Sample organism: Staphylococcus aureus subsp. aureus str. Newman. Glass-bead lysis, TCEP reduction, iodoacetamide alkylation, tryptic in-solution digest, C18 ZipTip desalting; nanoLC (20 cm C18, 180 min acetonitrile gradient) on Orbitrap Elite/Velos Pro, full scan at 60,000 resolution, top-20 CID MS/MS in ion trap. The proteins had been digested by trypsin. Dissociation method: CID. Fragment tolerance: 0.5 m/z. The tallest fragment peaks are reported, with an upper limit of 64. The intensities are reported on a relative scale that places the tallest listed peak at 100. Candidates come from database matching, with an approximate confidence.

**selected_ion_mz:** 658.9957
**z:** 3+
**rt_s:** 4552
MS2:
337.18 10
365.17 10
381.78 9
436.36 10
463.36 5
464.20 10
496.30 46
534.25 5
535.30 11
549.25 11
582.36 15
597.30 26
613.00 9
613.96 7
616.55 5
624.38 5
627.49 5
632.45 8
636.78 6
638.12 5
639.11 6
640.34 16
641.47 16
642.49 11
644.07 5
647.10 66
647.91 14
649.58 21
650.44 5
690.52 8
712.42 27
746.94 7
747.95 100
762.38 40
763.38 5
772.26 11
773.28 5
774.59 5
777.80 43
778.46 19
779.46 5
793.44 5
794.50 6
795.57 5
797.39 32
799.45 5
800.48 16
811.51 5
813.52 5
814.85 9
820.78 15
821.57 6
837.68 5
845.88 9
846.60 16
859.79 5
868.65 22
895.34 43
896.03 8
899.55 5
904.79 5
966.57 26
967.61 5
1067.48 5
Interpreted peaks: 762.38 is y6, 381.78 is y6++, 496.30 is y8++ +TK, 582.36 is y10++ +GD, 712.42 is y12++ +IF, 747.95 is y13++ +A, 797.39 is y14++ +V, 895.34 is y16++ +PV, 365.17 is b4-NH3, 463.36 is b5-H2O, 464.20 is b5-NH3, 535.30 is b6-NH3, 794.50 is b8-H2O, 966.57 is b10-H2O, 763.38 is y6 13C, 967.61 is b10-H2O 13C
Possible identities:
- QGPVVAIFGDTKPC[+57.0215]SNER | very strong, 99%
Mods: carbamidomethylation on C14
Molecular formula: C84H135N25O28S
Theoretical neutral mass: 1973.9629 Da
Precursor error: +1.2 ppm
Intensity explained: 43%
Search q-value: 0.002
Precursor neutral mass: 1973.965 Da
Order taken from the database: Q1-G2, P3-V4, I7-F8, G9-D10, T11-K12, P13-R18